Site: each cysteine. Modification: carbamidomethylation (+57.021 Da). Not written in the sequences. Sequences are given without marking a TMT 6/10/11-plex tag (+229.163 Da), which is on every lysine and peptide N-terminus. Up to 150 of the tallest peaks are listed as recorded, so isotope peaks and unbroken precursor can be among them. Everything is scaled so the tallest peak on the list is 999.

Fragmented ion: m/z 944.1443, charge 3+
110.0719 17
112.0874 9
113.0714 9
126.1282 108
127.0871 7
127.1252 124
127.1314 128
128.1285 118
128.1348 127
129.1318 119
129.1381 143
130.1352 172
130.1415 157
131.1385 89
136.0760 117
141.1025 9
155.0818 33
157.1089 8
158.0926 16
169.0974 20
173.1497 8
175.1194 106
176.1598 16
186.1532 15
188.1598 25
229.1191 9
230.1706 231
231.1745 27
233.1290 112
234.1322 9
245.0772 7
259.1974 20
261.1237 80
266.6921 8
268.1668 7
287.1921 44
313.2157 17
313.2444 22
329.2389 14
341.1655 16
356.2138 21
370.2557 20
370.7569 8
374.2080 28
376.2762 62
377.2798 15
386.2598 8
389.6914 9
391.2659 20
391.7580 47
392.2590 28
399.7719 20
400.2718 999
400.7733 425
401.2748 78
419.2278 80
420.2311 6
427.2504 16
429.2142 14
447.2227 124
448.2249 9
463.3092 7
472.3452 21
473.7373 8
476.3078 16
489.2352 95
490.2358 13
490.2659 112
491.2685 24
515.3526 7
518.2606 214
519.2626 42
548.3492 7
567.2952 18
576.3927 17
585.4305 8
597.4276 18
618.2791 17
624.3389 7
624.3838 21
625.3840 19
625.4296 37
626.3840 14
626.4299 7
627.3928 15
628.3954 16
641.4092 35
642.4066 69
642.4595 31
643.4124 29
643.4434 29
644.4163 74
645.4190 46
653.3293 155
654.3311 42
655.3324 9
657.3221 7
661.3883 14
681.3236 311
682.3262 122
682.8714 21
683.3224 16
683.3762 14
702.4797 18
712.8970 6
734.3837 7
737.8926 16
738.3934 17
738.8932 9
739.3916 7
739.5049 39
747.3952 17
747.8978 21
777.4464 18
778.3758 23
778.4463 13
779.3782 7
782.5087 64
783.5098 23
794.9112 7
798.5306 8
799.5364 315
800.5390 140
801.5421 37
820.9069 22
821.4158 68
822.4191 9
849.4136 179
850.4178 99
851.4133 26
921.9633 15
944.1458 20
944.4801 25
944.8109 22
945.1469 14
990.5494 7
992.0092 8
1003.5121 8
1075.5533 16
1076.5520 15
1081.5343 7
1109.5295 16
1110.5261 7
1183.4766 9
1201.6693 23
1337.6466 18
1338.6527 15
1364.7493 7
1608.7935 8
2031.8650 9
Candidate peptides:
* GCAYPAPYLDEYGETDPGLKR (confidence 99%)
Calculated monoisotopic mass: 2829.4049 Da
Bond coverage: 14 of 20
Protein: E3 ubiquitin-protein ligase UBR1 (Ubr1, O70481)
Residues: 1692-1712
Taxon: Mus musculus
Annotated peaks:
400.2718 → y5 2+
400.7733 → y5 2+ iso1
799.5364 → y5
681.3236 → b4
230.1706 → intact tag
518.2606 → b3
849.4136 → b6
130.1352 → tag reporter
130.1415 → tag reporter
653.3293 → a4
129.1381 → tag reporter
800.5390 → y5 iso1
127.1314 → tag reporter
128.1348 → tag reporter
127.1252 → tag reporter
447.2227 → b2
682.3262 → b4 iso1
129.1318 → tag reporter
128.1285 → tag reporter
136.0760 → imm. Y
233.1290 → int. YP-CO
490.2659 → a3
126.1282 → tag reporter
175.1194 → y1
850.4178 → b6 iso1
489.2352 → int. PYLD
131.1385 → tag reporter
261.1237 → int. YP
419.2278 → a2
401.2748 → y5 2+ iso2
821.4158 → a6
782.5087 → y5-NH3
391.7580 → y5-NH3 2+
287.1921 → b1
654.3311 → a4 iso1
519.2626 → b3 iso1
801.5421 → y5 iso2
155.0818 → int. PG
392.2590 → y5-NH3 2+ iso1
374.2080 → int. PYL
231.1745 → intact tag iso1
944.4801 → p 3+ iso1
491.2685 → a3 iso1
778.3758 → b5
1201.6693 → y9
783.5098 → y5-NH3 iso1
944.8109 → p 3+ iso2
747.8978 → y11 2+ iso1
682.8714 → y10 2+
259.1974 → a1
944.1458 → p 3+
169.0974 → int. PA
1337.6466 → b10
702.4797 → y4
747.3952 → y11 2+
618.2791 → int. PYLDE
738.3934 → y11-H2O 2+
1109.5295 → b8
1075.5533 → y17 2+
158.0926 → y1-NH3
1338.6527 → b10 iso1
683.3762 → y10 2+ iso1
429.2142 → b2-H2O
945.1469 → p 3+ iso3
490.2358 → int. PYLD iso1
112.0874 → imm. R-NH3
234.1322 → int. YP-CO iso1
655.3324 → a4 iso2
141.1025 → int. PA-CO
448.2249 → b2 iso1
822.4191 → a6 iso1
738.8932 → y11-H2O 2+ iso1
229.1191 → int. LD
157.1089 → y1-H2O
266.6921 → y2 2+
127.0871 → int. PG-CO
657.3221 → int. PAPYLD
1081.5343 → a8
268.1668 → int. PGL
245.0772 → int. DE
515.3526 → y2-NH3
1364.7493 → y10
1110.5261 → b8 iso1
739.3916 → y11-H2O 2+ iso2
779.3782 → b5 iso1
420.2311 → a2 iso1

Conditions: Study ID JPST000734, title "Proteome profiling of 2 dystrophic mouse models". Taxon: Mus musculus. Experimental condition: strain: C57BL/6 background; material: tibialis anterior muscle; health: mixed: healthy and Duchenne muscular dystrophy models; time: 80 weeks of age; multiplexed genotypes: wild type, mdx, mdx52 (3 mice each); fraction: IEF fraction 40. Digest: trypsin. These are HCD spectra acquired on Q Exactive.